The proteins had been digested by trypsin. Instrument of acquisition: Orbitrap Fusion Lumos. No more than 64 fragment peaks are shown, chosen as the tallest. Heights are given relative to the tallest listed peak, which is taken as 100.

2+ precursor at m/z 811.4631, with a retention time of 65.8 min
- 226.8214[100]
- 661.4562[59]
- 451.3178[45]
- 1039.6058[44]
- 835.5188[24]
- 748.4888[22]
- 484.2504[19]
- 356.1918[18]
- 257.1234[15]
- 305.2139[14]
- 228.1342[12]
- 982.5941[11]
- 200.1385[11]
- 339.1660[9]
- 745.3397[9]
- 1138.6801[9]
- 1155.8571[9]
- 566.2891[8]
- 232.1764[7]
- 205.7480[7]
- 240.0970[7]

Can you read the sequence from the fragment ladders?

The precursor appears at m/z 811.4631 with charge 2+; its neutral mass is 1620.912 Da.

y series, C-terminal residue first, counted from water plus a proton (19.018):
y1 451.3178: +432.3000 = K(+304.21)
y3 661.4562: +210.1384 = possibly L/I + P (order not shown)
y4 748.4888: +87.0326 = S
y5 835.5188: +87.0300 = S
y6 982.5941: +147.0753 = F
y7 1039.6058: +57.0117 = G
y8 1138.6801: +99.0743 = V
Subtracting the last y ion from MH+: 483.24 = an unassigned stretch

The b-ion series, read from the N-terminus, with a start of 1.007 (one proton):
b2 228.1342: +227.1269 = possibly A + R, or L/I + N, or Q + V (order not shown)
b3 356.1918: +128.0576 = Q
b4 484.2504: +128.0586 = Q

These steps get as far as <227.1269>QQVGFSS<210.1384>K(tmtpro), leaving the gaps open.

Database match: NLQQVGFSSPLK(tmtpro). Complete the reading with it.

Gap 227.1269 -> NL (227.127)
Gap 210.1384 -> PL (210.137)
Peptide mass: 1620.916 Da (calculated).

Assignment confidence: high
Peak annotations: 451.32 [y1], 661.46 [y3], 748.49 [y4], 835.52 [y5], 982.59 [y6], 1039.61 [y7], 1138.68 [y8], 228.13 [b2], 356.19 [b3], 484.25 [b4], 339.17 [b3-NH3], 566.29 [b5-NH3], 200.14 [a2], 257.12 [QQ internal], 305.21 [intact tag]